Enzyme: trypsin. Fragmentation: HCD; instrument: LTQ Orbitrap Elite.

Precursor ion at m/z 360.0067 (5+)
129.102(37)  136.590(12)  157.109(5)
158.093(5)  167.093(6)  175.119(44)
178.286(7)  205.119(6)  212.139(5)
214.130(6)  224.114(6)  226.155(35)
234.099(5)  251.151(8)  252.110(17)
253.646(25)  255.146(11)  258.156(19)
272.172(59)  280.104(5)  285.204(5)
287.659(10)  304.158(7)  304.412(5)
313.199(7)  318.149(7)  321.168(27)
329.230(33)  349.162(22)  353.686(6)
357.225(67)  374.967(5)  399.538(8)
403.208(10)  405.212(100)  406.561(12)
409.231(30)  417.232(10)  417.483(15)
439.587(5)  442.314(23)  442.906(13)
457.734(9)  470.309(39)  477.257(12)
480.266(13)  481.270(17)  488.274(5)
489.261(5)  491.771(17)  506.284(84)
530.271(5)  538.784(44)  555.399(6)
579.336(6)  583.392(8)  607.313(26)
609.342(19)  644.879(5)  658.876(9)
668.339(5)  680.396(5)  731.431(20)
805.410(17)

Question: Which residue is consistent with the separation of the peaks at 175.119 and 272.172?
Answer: The spacing of 97.053 matches proline (P), whose residue mass is 97.053.

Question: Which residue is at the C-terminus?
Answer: Arginine (R).

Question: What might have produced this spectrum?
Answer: {"RTVILHDRPEVAHPR": "99%"}

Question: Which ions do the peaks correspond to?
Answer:
ion	m/z
y2++	136.590
y1-H2O	157.109
y1-NH3	158.093
y1	175.119
y3++	205.119
int. LH	251.151
y2-NH3	255.146
b2	258.156
y2	272.172
a3	329.230
b3	357.225
y10+++	405.212
b10+++	406.561
y3	409.231
b11+++	439.587
a4	442.314
y11+++	442.906
b4	470.309
y4	480.266
y8++	481.270
y9-NH3++	530.271
y9++	538.784
a5	555.399
y5	579.336
b5	583.392
y10++	607.313
b10++	609.342
b11++	658.876

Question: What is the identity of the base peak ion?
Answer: For m/z 405.212, the assignment is y10+++: the last 10 residues (HDRPEVAHPR), charge 3+.

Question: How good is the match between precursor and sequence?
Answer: Compared with the calculated m/z (360.0066), the error amounts to +0.3 ppm.

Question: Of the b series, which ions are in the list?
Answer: b2, b3, b4, b5, b10 and b11.